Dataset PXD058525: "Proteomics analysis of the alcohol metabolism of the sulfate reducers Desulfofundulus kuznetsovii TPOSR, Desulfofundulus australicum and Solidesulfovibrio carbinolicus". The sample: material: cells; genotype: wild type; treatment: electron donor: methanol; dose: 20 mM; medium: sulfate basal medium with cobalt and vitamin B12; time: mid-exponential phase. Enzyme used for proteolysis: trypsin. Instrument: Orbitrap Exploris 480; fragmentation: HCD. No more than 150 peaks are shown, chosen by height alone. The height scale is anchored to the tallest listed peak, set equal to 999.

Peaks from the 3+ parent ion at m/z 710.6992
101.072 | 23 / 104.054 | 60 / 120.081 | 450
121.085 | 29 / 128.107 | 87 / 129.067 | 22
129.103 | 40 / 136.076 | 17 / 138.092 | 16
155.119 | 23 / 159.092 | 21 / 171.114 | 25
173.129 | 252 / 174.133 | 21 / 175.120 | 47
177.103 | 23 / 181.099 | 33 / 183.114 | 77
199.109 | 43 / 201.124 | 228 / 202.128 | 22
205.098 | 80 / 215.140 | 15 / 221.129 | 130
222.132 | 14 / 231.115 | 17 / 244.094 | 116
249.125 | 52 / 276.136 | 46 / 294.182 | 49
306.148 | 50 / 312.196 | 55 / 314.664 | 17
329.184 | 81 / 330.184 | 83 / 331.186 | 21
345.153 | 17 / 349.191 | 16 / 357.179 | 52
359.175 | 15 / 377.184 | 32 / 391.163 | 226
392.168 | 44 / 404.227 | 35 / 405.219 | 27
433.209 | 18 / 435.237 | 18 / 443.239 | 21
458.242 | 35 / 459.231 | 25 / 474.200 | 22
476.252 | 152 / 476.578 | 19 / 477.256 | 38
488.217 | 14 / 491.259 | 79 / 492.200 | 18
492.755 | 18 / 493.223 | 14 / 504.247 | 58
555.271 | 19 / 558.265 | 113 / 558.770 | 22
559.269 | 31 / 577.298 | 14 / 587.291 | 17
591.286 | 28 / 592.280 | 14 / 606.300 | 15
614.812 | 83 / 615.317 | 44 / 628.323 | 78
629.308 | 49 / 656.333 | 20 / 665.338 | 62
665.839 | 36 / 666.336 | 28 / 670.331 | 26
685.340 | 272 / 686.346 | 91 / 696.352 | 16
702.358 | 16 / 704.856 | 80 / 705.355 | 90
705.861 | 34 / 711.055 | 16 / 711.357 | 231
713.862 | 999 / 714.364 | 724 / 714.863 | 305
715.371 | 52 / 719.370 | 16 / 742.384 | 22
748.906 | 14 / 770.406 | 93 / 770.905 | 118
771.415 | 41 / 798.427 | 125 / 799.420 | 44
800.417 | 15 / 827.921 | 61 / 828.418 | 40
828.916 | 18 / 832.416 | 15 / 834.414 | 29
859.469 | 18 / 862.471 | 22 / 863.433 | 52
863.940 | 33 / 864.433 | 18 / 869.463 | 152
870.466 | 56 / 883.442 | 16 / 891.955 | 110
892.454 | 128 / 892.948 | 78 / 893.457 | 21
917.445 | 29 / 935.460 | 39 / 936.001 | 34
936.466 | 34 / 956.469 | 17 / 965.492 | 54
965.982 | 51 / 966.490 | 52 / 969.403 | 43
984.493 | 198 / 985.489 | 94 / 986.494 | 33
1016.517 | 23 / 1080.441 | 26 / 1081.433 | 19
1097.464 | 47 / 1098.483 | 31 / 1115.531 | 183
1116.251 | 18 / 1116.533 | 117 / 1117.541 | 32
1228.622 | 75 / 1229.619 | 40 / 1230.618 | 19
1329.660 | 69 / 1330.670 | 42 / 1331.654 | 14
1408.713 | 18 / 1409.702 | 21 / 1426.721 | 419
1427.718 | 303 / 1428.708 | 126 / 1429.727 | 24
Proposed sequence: VTFGADIPTLMDALGHSTQR
Reliability: firm, 99%
Competing matches: none
Elemental formula: C92H148N26O30S | Calculated mass: 2129.0575 Da | Precursor mass error: +8.6 ppm | Share of listed intensity explained: 83% | Bonds covered: 17 of 19 | From protein: Integrase (C3Y92_20620, A0A4P6HQU1) | Neutral mass: 2129.076 Da
Explained peaks:
  713.862 y13++
  714.364 y13++ 13C
  120.081 Imm-F
  1426.721 y13
  714.863 y13++ 13C2
  1427.718 y13 13C
  685.340 y6
  173.129 a2
  201.124 b2
  391.163 int. FGAD
  984.493 y9
  1115.531 y10
  869.463 y8
  476.252 b5
  221.129 int. TF-CO
  892.454 y17++ 13C
  798.427 y7
  770.905 y14++ 13C
  1116.533 y10 13C
  244.094 int. GAD
  558.265 y10++
  891.955 y17++
  985.489 y9 13C
  770.406 y14++
  686.346 y6 13C
  705.355 y13-NH3++
  330.184 b3-H2O
  614.812 y11++
  704.856 y13-H2O++
  205.098 int. FG
  491.259 y4
  892.948 y17++ 13C2
  628.323 y5
  183.114 b2-H2O
  1228.622 y11
  1329.660 y12
  665.338 y12++
  827.921 y15++
  104.054 Imm-M
  870.466 y8 13C
  312.196 int. IPT
  965.492 y18++
  715.371 y13++ 13C3
  357.179 int. GADI
  863.433 y16++
  249.125 int. TF
  306.148 y5-NH3++
  294.182 int. IPT-H2O
  175.120 y1
  276.136 int. FGA
  615.317 y11++ 13C
  392.168 int. FGAD 13C
  199.109 int. PT
  1330.670 y12 13C
  828.418 y15++ 13C
  1229.619 y11 13C
  477.256 b5 13C
  665.839 y12++ 13C
  458.242 b5-H2O
  404.227 y3
  705.861 y13-NH3++ 13C
  986.494 y9 13C2
  863.940 y16++ 13C
  181.099 int. PT-H2O
  377.184 int. TFGA
  1117.541 y10 13C2
  121.085 Imm-F 13C
  666.336 y12++ 13C2
  591.286 b6
  405.219 b4
  171.114 int. LG
  177.103 int. FG-CO
  101.072 Imm-Q
  129.067 int. GA
  558.770 y10++ 13C
  202.128 b2 13C
  174.133 a2 13C
  893.457 y17++ 13C3
  331.186 b3-H2O 13C
  1409.702 y13-NH3
  656.333 y12-H2O++
  1230.618 y11 13C2
  828.916 y15++ 13C2
  492.755 y9++
  435.237 y8++
  1408.713 y13-H2O
  956.469 y18-H2O++
  231.115 int. TF-H2O
  314.664 y5++
  883.442 y17-NH3++
  606.300 y11-NH3++
  215.140 int. TL
  222.132 int. TF-CO 13C